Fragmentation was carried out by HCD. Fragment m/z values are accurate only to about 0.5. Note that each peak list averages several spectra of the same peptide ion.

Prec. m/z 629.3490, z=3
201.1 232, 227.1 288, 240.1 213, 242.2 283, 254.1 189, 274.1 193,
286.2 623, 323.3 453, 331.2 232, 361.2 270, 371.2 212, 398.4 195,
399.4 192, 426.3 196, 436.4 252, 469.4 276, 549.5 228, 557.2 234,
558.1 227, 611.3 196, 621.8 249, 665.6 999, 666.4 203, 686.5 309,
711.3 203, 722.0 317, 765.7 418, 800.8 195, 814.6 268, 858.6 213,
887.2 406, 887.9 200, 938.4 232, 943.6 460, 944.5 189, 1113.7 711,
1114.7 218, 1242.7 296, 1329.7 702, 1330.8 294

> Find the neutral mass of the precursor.
1885.025 Da; that is (m/z − 1.00728) times 3.

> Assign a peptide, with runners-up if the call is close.
LGDASLSEGLEQHLLGL[Label:13C(6)]K (99%)

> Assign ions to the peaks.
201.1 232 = ?, 227.1 288 = ?, 240.1 213 = ?, 242.2 283 = ?, 254.1 189 = ?, 274.1 193 = ?,
286.2 623 = b3, 323.3 453 = y3, 331.2 232 = ?, 361.2 270 = ?, 371.2 212 = ?, 398.4 195 = ?,
399.4 192 = ?, 426.3 196 = b5-H2O, 436.4 252 = y4, 469.4 276 = ?, 549.5 228 = y5, 557.2 234 = b6 or y10(2+),
558.1 227 = ?, 611.3 196 = ?, 621.8 249 = y11(2+), 665.6 999 = y12(2+), 666.4 203 = ?, 686.5 309 = y6,
711.3 203 = ?, 722.0 317 = y13(2+), 765.7 418 = y14(2+), 800.8 195 = y15(2+), 814.6 268 = y7, 858.6 213 = y16(2+),
887.2 406 = y17(2+), 887.9 200 = ?, 938.4 232 = ?, 943.6 460 = y8, 944.5 189 = y8 13C, 1113.7 711 = y10,
1114.7 218 = y10 13C, 1242.7 296 = y11, 1329.7 702 = y12, 1330.8 294 = y12 13C

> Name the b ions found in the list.
b3.

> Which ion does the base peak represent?
m/z 665.6 is labelled y12(2+), which refers to the last 12 residues (SEGLEQHLLGLK), charge 2+.